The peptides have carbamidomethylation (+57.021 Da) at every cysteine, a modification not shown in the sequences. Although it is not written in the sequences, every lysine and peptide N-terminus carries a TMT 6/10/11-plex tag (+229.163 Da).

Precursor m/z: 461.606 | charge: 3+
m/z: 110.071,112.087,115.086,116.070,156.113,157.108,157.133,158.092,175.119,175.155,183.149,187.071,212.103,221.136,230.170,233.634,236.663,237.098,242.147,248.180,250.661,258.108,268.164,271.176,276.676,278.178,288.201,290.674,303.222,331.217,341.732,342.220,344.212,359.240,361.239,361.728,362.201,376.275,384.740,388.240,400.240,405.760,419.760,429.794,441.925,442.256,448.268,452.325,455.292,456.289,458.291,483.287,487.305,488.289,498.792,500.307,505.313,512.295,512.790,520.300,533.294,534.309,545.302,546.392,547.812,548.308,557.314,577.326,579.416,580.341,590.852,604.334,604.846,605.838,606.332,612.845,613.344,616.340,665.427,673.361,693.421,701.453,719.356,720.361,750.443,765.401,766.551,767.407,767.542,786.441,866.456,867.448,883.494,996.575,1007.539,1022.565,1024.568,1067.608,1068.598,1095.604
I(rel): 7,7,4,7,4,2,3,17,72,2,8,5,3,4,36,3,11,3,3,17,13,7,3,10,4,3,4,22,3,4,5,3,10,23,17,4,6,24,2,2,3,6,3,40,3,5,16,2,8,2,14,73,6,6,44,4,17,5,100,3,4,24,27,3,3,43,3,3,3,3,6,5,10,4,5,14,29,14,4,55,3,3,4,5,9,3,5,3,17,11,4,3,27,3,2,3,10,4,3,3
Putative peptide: NRPLGAGEALR
Reliability: confident, 99%
Runners-up: -
Formula: C56[13C]4H104N19[15N]O17
Theoretical neutral mass: 1381.7993 Da
Intensity explained: 60%
Peptide ends: one end was not made by the enzyme
Residues whose order the peaks leave open: none
Annotation: 112.087 -> Imm-R-NH3; 157.108 -> y(1)-H2O; 158.092 -> y(1)-NH3; 175.119 -> y(1); 187.071 -> int. GE; 230.170 -> whole tag; 242.147 -> b(2)-NH3++; 250.661 -> b(2)++; 258.108 -> int. AGE; 268.164 -> int. PLG; 271.176 -> y(2)-NH3; 288.201 -> y(2); 290.674 -> b(3)-NH3++; 342.220 -> y(3)-NH3; 344.212 -> b(1); 359.240 -> y(3); 419.760 -> b(6)++; 442.256 -> y(9)++; 448.268 -> b(7)++; 483.287 -> b(2)-NH3; 488.289 -> y(4); 500.307 -> b(2); 512.790 -> b(8)++; 520.300 -> y(10)++; 545.302 -> y(5); 548.308 -> b(9)++; 580.341 -> b(3)-NH3; 604.846 -> b(10)++; 616.340 -> y(6); 673.361 -> y(7); 693.421 -> b(4)-NH3; 750.443 -> b(5)-NH3; 786.441 -> y(8); 866.456 -> y(9)-NH3; 883.494 -> y(9); 996.575 -> a(8); 1007.539 -> b(8)-NH3; 1022.565 -> y(10)-NH3; 1024.568 -> b(8); 1067.608 -> a(9); 1095.604 -> b(9)

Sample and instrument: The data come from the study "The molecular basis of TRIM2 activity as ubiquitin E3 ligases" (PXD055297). Species in the dataset: Homo sapiens and Mus musculus. Lysis, reduction/alkylation, SP3 trypsin digestion, TMT isobaric labelling, pooling, offline high pH reversed-phase fractionation; nanoLC C18 with DDA on Orbitrap Fusion Lumos, positive mode. Sample conditions: method: TMT isobaric labelling, high pH reversed-phase fractionation, nanoLC-MS/MS DDA; fraction: fraction 7. The digestion used trypsin. Which fragmentation method? HCD.